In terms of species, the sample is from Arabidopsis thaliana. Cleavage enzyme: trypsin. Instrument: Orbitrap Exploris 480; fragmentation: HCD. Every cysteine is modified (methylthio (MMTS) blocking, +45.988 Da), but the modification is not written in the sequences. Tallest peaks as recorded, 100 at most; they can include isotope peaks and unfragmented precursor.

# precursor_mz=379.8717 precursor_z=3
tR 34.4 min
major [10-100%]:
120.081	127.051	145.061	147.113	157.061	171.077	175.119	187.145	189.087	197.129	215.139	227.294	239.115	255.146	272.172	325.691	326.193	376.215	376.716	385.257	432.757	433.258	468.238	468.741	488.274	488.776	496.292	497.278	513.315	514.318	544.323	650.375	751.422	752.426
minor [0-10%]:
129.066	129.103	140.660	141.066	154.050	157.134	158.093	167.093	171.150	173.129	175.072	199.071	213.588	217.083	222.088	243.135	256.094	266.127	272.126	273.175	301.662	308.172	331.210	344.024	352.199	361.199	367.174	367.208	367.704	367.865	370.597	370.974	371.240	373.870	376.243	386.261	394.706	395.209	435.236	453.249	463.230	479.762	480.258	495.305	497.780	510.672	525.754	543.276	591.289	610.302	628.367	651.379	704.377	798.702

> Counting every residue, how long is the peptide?
10 amino acid residues.

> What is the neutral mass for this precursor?
Multiplying (m/z − 1.00728) by 3 gives a neutral mass of 1136.593 Da.

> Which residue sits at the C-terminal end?
That is arginine (R).

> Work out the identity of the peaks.
127.051 = b2-18, 145.061 = b2, 158.093 = y1-17, 175.119 = y1, 187.145 = int. IT-28, 189.087 = int. SE-28, 197.129 = int. IT-18, 199.071 = int. SE-18, 215.139 = int. IT, 217.083 = int. SE, 239.115 = int. TH, 243.135 = int. EI, 255.146 = y2-17, 256.094 = b3-18, 266.127 = int. HQ, 272.172 = y2, 273.175 = y2 isotope, 325.691 = y5^2, 326.193 = y5^2 isotope, 352.199 = int. ITH, 367.174 = int. THQ, 367.208 = y6-18^2, 367.704 = y6-17^2, 373.870 = precursor-18^3, 376.215 = y6^2, 376.716 = y6^2 isotope, 385.257 = y3, 386.261 = y3 isotope, 432.757 = y7^2, 433.258 = y7^2 isotope, 480.258 = int. ITHQ, 488.274 = y8-18^2, 488.776 = y8-18^2 isotope, 495.305 = y4-18, 496.292 = y4-17, 497.278 = y8^2, 497.780 = y8^2 isotope, 513.315 = y4, 514.318 = y4 isotope, 650.375 = y5, 651.379 = y5 isotope, 751.422 = y6, 752.426 = y6 isotope

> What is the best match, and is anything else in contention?
GSEITHQIPR, 99%

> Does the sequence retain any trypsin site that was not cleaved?
No missed cleavages.